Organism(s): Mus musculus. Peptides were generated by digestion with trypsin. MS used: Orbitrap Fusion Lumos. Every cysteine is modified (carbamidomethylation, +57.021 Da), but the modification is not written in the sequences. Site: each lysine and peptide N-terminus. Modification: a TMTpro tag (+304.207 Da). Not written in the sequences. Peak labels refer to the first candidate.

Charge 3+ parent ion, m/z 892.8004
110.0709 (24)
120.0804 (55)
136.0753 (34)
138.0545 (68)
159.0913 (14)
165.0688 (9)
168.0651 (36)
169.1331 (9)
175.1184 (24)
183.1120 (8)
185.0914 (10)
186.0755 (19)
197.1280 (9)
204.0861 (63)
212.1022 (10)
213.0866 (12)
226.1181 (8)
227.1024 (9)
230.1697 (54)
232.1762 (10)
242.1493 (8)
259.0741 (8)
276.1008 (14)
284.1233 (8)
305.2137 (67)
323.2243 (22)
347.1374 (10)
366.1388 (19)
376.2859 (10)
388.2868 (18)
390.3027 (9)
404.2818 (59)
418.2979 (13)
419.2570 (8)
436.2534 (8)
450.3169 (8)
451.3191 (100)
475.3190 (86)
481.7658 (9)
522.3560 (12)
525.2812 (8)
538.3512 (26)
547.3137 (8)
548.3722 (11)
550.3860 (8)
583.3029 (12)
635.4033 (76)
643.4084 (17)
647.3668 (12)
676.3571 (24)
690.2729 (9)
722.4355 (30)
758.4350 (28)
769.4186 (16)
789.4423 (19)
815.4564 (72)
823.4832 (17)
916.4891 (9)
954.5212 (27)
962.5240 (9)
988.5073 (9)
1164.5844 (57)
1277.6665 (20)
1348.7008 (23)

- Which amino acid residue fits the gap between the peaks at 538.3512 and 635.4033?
  The two peaks differ by 97.0521; this matches proline (P), residue mass 97.0528.

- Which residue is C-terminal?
  K = lysine.

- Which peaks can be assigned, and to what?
  120.0804 -> imm F, 185.0914 -> internal SP, 276.1008 -> internal M(ox)Q, 284.1233 -> internal PAD, 305.2137 -> intact tag, 347.1374 -> internal AM(ox)Q, 376.2859 -> a1, 404.2818 -> b1, 451.3191 -> y1, 475.3190 -> b2, 538.3512 -> y2, 635.4033 -> y3, 643.4084 -> b4, 722.4355 -> y4, 758.4350 -> b5, 815.4564 -> b6, 823.4832 -> y5, 954.5212 -> y6, 962.5240 -> b7, 1164.5844 -> b9, 1277.6665 -> b10, 1348.7008 -> b11

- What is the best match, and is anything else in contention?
  VAPADGFSDLAM(ox)QVMTSPSK (confidence 0.95)

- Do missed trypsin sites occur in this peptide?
  Count: 0.

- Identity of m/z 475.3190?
  The annotation at m/z 475.3190 is b2, which stands for the first 2 residues (VA), charge 1+.